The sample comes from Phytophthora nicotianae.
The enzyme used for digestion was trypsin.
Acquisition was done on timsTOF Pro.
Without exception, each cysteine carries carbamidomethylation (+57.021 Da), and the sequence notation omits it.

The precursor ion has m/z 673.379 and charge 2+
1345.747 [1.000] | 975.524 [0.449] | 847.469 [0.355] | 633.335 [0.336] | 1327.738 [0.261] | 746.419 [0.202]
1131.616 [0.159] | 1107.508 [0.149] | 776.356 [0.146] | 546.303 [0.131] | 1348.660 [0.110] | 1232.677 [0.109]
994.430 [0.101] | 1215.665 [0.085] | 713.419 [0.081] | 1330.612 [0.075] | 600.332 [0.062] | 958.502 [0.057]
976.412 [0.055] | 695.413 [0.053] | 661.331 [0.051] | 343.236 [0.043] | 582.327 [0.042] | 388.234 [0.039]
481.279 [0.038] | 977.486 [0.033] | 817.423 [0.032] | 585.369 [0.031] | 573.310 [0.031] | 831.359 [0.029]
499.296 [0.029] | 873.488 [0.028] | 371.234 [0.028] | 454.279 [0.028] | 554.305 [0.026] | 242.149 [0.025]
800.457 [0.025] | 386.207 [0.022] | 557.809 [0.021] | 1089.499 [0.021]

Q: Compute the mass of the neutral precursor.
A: Neutral mass = 2 × (m/z − 1.00728) = 1344.743 Da.

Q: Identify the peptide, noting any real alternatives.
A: ITGVQTISGTGGVR
Reliability: secure, 99%

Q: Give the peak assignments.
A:
  388.234 y4
  546.303 y6
  633.335 y7
  746.419 y8
  847.469 y9
  975.524 y10
  1131.616 y12
  1232.677 y13
  371.234 b4
  499.296 b5
  600.332 b6
  713.419 b7
  800.457 b8
  958.502 y10-NH3
  557.809 y12-NH3++
  481.279 b5-H2O
  582.327 b6-H2O
  695.413 b7-H2O
  343.236 a4
  1345.747 precursor
  386.207 int. TGVQ